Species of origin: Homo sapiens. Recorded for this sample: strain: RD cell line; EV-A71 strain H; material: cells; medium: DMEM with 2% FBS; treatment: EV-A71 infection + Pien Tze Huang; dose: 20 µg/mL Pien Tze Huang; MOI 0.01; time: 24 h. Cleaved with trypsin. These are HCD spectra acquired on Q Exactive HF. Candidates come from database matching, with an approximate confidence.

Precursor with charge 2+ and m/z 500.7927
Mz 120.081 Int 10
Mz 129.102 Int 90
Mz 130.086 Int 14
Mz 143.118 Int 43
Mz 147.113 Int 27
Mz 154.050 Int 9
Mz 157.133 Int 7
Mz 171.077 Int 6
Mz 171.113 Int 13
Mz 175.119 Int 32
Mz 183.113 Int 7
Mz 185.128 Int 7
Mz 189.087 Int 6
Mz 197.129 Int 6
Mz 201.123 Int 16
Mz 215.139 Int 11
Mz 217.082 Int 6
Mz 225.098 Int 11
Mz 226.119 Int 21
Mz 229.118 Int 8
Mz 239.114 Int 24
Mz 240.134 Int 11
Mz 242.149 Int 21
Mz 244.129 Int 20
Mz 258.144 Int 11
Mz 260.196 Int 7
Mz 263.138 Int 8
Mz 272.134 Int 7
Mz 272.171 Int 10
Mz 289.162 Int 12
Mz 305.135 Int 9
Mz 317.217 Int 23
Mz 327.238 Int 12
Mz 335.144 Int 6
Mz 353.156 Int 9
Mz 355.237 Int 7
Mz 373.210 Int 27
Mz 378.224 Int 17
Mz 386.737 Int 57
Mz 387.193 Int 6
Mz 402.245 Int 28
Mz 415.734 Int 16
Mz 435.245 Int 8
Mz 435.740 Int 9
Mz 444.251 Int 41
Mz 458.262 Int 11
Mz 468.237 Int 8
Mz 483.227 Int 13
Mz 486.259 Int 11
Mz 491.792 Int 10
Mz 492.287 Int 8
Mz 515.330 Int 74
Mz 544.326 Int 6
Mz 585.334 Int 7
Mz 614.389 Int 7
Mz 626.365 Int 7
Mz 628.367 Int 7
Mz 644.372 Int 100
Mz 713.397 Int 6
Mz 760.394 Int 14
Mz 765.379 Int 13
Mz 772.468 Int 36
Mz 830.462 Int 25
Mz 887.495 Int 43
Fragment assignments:
175.119  y1 +R
289.162  y2 +N
402.245  y3 +I
515.330  y4 +L
644.372  y5 +E
772.468  y6 +K
386.737  y6 2+
887.495  y7 +D
444.251  y7 2+
229.118  b2 +ID
486.259  b4 +KE
272.134  y2-NH3
626.365  y5-H2O
378.224  y6-NH3 2+
435.245  y7-H2O 2+
435.740  y7-NH3 2+
201.123  a2
458.262  a4
491.792  p-H2O 2+
240.134  int(KE-H2O)
244.129  int(DK)
258.144  int(KE)
Top candidate: IDKELINR 90%
Modifications: none | Formula: C43H77N13O14 | Explained intensity: 49% | Precursor neutral mass: 999.571 Da | Order taken from the database: none